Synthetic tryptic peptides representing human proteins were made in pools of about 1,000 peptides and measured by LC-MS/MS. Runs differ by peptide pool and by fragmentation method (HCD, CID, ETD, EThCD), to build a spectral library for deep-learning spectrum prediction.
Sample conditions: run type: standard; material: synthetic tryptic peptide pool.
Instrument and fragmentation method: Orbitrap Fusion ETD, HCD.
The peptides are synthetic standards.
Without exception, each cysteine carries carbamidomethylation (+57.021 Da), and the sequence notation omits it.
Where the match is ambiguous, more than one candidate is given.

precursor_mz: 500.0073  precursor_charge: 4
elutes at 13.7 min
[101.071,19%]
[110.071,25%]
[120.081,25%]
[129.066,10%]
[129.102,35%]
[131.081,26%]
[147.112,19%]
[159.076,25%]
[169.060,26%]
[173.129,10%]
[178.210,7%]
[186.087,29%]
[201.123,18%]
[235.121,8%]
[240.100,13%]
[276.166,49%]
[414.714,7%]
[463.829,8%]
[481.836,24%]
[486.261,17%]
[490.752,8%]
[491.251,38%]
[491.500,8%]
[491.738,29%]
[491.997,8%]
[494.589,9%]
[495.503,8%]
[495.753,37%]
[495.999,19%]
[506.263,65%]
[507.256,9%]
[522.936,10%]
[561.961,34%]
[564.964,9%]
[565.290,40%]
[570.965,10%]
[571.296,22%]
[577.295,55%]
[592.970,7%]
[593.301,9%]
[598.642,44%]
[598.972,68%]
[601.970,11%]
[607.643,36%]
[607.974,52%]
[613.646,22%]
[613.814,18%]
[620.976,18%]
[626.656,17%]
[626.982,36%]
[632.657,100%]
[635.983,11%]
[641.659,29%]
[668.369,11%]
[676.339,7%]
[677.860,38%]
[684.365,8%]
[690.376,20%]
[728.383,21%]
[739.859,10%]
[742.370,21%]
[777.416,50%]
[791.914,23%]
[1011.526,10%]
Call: GQQVETKSQPHSLATETR (99%)
Modifications: none; Elemental formula: C82H137N27O31; Precursor error: +1.4 ppm; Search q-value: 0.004; Measured neutral mass: 1996.000 Da; Specificity: one end was not made by the enzyme
Ion assignments: y2 276.17 | y4 506.26 | y5 577.30 | y6 690.38 | y7 777.42 | y9 1011.53 | y11(2+) 613.81 | y12(2+) 677.86 | y13(2+) 728.38 | y15(3+) 561.96 | b2 186.09 | b2-17 169.06 | precursor-18(4+) 495.50 | precursor-17(4+) 495.75 | immonium Q 101.07 | immonium H 110.07 | precursor-17(4+)+i 496.00